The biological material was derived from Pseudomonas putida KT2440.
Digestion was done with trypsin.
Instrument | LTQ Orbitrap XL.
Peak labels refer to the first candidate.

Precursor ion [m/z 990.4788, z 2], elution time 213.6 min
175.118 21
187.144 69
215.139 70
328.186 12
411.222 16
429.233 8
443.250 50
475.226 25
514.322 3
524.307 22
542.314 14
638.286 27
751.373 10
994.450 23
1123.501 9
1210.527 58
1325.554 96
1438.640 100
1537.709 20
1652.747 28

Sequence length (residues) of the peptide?
Residue count: 17.

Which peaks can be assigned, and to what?
y(1)	175.118
a(2)	187.144
b(2)	215.139
internal LDV	328.186
b(4)	443.250
y(4)	475.226
a(5)	514.322
b(5)-H2O	524.307
b(5)	542.314
y(5)	638.286
y(6)	751.373
y(8)	994.450
y(9)	1123.501
y(10)	1210.527
y(11)	1325.554
y(12)	1438.640
y(13)	1537.709
y(14)	1652.747

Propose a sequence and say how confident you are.
- TLLDVLDSENELYNADR	almost certain

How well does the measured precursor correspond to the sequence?
The calculated value is m/z 990.4815, and the resulting error is -2.7 ppm.

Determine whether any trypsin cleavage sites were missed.
No missed cleavages.

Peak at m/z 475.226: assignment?
You are looking at y(4) at m/z 475.226, which corresponds to the last 4 residues (NADR), charge 1+.